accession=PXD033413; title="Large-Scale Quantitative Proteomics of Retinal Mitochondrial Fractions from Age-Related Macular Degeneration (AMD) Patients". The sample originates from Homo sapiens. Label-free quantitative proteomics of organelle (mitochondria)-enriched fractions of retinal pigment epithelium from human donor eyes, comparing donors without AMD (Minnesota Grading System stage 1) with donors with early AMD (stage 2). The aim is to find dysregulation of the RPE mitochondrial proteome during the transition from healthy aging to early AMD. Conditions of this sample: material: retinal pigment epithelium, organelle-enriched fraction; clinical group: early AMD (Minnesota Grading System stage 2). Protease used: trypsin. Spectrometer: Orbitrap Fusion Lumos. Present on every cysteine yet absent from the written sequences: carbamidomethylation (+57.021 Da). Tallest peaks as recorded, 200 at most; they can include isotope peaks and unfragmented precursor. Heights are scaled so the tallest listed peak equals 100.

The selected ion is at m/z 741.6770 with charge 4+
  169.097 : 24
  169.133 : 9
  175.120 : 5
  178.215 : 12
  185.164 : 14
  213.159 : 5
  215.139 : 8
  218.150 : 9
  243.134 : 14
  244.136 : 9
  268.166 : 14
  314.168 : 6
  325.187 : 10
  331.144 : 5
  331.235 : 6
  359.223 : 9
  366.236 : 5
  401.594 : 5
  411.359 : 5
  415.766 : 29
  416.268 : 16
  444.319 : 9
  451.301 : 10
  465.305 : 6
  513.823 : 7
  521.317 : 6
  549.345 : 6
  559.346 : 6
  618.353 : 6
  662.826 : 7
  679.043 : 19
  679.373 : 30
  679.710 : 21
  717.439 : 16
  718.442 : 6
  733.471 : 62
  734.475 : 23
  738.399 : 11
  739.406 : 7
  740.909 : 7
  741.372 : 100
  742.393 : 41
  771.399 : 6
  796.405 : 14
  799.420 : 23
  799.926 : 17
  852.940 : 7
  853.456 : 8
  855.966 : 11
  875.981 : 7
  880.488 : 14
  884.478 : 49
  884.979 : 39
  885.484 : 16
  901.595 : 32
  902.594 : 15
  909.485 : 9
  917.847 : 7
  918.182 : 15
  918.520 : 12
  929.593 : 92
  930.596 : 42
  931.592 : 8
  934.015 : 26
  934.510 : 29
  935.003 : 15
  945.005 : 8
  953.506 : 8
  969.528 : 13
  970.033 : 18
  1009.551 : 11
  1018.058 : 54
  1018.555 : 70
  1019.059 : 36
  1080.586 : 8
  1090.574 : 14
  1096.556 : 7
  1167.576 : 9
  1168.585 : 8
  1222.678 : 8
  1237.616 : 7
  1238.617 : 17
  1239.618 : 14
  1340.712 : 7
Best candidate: LVGRPPLPVPAVGIGTVHLHQHEDILAK (0.99)
PTMs: none
Formula: C136H223N39O35
Calculated mass: 2962.6869 Da
Mass error: -2.7 ppm
Explained intensity: 68%
Source protein: 2-oxoadipate dehydrogenase complex component E1 (DHTKD1, Q96HY7)
Organism: Homo sapiens
Measured neutral mass: 2962.679 Da
Assignments: 169.097 -> internal PA, 185.164 -> a(2), 213.159 -> b(2), 218.150 -> y(2), 268.166 -> internal VPA, 325.187 -> internal PAVG, 331.235 -> y(3), 415.766 -> b(8)^2+, 416.268 -> b(8)^2+ isotope, 444.319 -> y(4), 465.305 -> b(9)^2+, 513.823 -> b(10)^2+, 549.345 -> b(11)^2+, 559.346 -> y(5), 679.043 -> y(19)^3+, 679.373 -> y(19)^3+ isotope, 679.710 -> y(19)^3+ 2nd isotope, 733.471 -> b(7), 734.475 -> b(7) isotope, 799.420 -> y(14)^2+, 799.926 -> y(14)^2+ isotope, 855.966 -> y(15)^2+, 884.478 -> y(16)^2+, 884.979 -> y(16)^2+ isotope, 885.484 -> y(16)^2+ 2nd isotope, 901.595 -> a(9), 902.594 -> a(9) isotope, 917.847 -> y(26)^3+, 918.182 -> y(26)^3+ isotope, 918.520 -> y(26)^3+ 2nd isotope, 929.593 -> b(9), 930.596 -> b(9) isotope, 931.592 -> b(9) 2nd isotope, 934.015 -> y(17)^2+, 934.510 -> y(17)^2+ isotope, 935.003 -> y(17)^2+ 2nd isotope, 953.506 -> y(8), 969.528 -> y(18)^2+, 970.033 -> y(18)^2+ isotope, 1009.551 -> y(19)-NH3^2+, 1018.058 -> y(19)^2+, 1018.555 -> y(19)^2+ isotope, 1019.059 -> y(19)^2+ 2nd isotope, 1090.574 -> y(9), 1340.712 -> y(11)